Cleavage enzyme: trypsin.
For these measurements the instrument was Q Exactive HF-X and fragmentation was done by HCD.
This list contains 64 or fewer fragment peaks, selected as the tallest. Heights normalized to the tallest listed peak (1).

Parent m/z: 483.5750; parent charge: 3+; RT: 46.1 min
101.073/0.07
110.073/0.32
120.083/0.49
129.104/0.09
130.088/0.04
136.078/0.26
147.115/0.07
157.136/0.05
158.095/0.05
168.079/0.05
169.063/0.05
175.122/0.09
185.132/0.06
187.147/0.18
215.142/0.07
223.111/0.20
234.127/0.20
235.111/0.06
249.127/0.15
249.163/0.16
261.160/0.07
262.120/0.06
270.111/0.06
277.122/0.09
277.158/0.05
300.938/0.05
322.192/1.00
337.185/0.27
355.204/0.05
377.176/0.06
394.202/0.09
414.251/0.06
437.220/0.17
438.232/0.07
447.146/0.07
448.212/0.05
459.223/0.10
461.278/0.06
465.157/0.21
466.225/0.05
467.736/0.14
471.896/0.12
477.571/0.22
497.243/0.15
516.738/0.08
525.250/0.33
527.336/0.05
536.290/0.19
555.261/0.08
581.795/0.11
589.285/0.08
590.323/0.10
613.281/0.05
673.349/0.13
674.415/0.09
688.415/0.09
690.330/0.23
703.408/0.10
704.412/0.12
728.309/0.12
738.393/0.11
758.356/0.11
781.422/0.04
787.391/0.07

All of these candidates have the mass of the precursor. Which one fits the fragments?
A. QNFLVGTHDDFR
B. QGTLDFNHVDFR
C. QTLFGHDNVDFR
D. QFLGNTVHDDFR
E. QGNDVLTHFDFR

B
The matched b and y ions number 3 for A, 10 for B, 4 for C, 3 for D and 3 for E.

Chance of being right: 99%
Labelled peaks: 101.073 a1; 110.073 immonium H; 120.083 immonium F; 158.095 a2; 168.079 b2-H2O; 169.063 b2-NH3; 175.122 y1; 187.147 internal TL-CO; 215.142 internal TL; 270.111 b3-NH3; 322.192 y2; 394.202 y6²⁺; 437.220 y3; 448.212 b8-H2O²⁺; 459.223 y7-NH3²⁺; 467.736 y7²⁺; 477.571 prec-H2O³⁺; 497.243 b5-H2O; 516.738 y8-NH3²⁺; 525.250 y8²⁺; 536.290 y4; 555.261 b10-H2O²⁺; 581.795 y9²⁺; 673.349 y5; 758.356 b7-H2O; 787.391 y6
Probably co-isolated: NFIESLGGK, 2+, precursor 482.76. Ions: 147.115 y1; 261.160 y3; 262.120 b2; 461.278 y5; 590.323 y6; 703.408 y7